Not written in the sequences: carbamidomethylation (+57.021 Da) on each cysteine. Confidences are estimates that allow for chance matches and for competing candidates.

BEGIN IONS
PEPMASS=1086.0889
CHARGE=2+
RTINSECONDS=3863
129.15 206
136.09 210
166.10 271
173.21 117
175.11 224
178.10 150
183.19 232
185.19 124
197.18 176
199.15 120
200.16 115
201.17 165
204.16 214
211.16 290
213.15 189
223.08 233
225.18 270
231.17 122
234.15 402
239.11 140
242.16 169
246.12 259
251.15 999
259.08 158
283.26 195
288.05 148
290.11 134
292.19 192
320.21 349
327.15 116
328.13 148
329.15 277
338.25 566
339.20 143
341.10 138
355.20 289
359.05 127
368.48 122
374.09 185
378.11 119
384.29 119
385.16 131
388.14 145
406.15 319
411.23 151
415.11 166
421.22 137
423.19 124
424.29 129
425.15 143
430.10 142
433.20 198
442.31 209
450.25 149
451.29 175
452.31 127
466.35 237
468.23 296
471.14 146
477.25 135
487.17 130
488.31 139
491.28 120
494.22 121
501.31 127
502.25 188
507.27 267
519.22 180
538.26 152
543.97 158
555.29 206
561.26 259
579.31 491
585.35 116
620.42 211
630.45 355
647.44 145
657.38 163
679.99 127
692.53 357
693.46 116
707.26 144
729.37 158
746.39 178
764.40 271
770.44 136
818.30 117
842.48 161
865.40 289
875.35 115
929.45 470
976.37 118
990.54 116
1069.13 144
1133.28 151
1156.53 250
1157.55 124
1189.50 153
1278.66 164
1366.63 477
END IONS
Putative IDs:
1) LHSLQLLPIYQTGSLTSDGK | 99%
PTMs: none
Chemical formula: C97H159N25O31
Calculated mass: 2170.1634 Da
Precursor error: -0.1 ppm
Share of listed intensity explained: 35%
Bonds covered: 14 of 19
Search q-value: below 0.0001
Observed mass: 2170.163 Da
Ions assigned:
136.09 → immonium Y
204.16 → y2
223.08 → a2
251.15 → b2
320.21 → b3-H2O
338.25 → b3
388.14 → y4-H2O
406.15 → y4
423.19 → a4
433.20 → b4-H2O
451.29 → b4
507.27 → y5
561.26 → b5-H2O
579.31 → b5
620.42 → y6
692.53 → b6
693.46 → b6 M+1
707.26 → y7
746.39 → y8-H2O
764.40 → y8
865.40 → y9
1156.53 → y11
1157.55 → y11 M+1
1366.63 → y13

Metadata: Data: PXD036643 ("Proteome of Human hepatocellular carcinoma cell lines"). Derived from Homo sapiens. Recorded for this sample: run type: fraction series; strain: HCCLM3; material: cultured cells; health: hepatocellular carcinoma; medium: DMEM with 10% fetal bovine serum; extract: whole-cell lysate tryptic peptides, high-pH reversed-phase fractionated; fraction: 1. The protease here was trypsin. Mass spectrometer: Q Exactive HF. Fragmentation method: HCD. MS2 resolution: low (0.5 m/z tolerance).